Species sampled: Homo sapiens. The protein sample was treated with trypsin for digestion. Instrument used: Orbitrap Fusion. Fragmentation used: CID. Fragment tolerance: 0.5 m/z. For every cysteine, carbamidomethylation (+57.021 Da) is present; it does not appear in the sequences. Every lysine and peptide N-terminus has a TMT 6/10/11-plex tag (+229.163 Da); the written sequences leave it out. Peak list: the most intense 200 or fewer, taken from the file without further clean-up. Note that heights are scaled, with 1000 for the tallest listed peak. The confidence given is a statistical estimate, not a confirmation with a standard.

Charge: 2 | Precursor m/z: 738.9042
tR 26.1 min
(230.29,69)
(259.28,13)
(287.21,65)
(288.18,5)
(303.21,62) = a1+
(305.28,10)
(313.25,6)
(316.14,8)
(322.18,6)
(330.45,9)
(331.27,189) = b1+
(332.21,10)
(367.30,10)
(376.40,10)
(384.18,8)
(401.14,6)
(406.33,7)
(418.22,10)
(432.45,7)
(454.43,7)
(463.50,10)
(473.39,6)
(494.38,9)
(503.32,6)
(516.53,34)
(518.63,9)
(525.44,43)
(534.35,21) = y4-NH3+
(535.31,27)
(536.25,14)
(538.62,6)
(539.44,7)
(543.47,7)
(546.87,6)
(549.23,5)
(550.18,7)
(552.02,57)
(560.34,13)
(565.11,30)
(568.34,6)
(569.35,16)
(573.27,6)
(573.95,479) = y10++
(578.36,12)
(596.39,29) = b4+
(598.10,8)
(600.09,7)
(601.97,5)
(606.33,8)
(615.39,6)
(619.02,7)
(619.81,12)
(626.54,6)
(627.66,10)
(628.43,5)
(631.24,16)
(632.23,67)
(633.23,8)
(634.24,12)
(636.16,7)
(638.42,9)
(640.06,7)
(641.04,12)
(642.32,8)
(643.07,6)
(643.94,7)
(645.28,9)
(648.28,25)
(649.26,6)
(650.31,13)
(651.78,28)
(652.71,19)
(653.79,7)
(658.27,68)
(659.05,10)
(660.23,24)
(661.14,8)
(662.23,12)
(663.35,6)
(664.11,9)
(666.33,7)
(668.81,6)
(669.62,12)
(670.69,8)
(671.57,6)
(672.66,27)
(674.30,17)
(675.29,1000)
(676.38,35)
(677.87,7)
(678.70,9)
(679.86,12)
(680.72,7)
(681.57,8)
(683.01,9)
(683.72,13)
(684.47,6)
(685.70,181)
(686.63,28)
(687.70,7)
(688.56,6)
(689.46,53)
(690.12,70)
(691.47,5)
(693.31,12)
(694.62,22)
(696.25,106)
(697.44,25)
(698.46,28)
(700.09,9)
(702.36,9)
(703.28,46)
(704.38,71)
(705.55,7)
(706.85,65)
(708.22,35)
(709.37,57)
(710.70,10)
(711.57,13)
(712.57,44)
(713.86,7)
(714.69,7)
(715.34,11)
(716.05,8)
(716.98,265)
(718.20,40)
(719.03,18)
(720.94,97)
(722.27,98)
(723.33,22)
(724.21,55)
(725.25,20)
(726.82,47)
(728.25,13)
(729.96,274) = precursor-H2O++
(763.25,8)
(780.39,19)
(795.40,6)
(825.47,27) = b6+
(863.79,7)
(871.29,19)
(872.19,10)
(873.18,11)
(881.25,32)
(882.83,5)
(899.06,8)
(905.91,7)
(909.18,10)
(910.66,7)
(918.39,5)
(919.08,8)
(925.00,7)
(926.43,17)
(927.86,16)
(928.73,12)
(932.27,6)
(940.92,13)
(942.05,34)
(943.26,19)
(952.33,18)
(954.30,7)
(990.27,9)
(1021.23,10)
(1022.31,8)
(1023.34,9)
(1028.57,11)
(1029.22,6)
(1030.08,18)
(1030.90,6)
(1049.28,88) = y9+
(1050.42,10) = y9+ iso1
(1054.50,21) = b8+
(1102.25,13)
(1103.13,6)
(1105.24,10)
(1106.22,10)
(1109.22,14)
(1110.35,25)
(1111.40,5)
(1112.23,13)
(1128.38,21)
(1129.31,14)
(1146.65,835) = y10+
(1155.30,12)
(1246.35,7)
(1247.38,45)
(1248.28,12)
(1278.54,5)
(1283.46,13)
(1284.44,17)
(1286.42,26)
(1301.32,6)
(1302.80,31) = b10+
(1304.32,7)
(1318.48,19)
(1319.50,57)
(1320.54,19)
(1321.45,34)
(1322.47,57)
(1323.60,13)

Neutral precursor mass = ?
1475.794 Da, found by subtracting 1.00728 from the m/z and multiplying the difference by 2.

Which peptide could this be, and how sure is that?
TPPATQTQTFR
Confidence: almost certain, 99%

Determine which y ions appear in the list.
y9 and y10.

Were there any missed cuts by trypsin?
Missed cleavages: none.

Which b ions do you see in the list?
b1, b4, b6, b8 and b10.